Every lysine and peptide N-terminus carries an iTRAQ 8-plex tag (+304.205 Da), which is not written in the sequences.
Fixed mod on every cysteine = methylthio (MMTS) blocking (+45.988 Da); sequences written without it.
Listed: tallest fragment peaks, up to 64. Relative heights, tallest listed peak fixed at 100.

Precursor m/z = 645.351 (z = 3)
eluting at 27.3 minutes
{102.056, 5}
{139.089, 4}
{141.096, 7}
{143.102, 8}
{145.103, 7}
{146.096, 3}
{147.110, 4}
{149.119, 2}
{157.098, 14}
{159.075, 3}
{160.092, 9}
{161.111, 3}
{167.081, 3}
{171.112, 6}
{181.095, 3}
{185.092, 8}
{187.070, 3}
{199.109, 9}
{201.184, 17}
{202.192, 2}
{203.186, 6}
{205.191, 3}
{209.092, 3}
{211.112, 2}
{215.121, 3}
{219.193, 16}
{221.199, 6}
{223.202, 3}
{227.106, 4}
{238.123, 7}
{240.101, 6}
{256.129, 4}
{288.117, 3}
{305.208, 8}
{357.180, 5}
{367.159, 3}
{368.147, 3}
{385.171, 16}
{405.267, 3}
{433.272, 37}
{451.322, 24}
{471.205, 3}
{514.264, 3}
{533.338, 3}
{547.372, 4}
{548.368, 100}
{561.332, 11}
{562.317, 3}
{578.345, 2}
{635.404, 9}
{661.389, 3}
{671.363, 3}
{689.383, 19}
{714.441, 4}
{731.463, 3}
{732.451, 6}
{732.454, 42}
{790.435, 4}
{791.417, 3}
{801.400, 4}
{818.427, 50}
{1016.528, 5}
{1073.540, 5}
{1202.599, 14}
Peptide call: QQQEPTGEPSPK
Certainty: 0.99
Alternative assignments: -
Modified residues: only the fixed ones | Formula: C69[13C]14H136N22[15N]2O28 | Explained intensity: 67% | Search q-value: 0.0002 | Protein match: High mobility group protein HMGI-C (HMGA2, P52926) | Observed mass: 1933.031 Da | Order not shown by the fragments: P5-T6
Fragment annotation:
102.056 → imm(E)
157.098 → internal PS-28
159.075 → internal TG
167.081 → internal PS-18
185.092 → internal PS
187.070 → internal GE
256.129 → internal PTG
288.117 → internal TGE
385.171 → internal EPTG
433.272 → b1
451.322 → y1
533.338 → a2
548.368 → y2
561.332 → b2
635.404 → y3
661.389 → a3
689.383 → b3
714.441 → y4-18
732.454 → y4
790.435 → a4
801.400 → b4-17
818.427 → b4
1016.528 → b6
1073.540 → b7
1202.599 → b8

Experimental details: Source species: Homo sapiens. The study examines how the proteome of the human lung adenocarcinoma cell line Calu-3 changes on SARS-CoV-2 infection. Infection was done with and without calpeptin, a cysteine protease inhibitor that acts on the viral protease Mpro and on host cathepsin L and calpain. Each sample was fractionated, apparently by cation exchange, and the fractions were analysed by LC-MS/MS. The sample was digested using trypsin. Instrument of acquisition: TripleTOF 5600.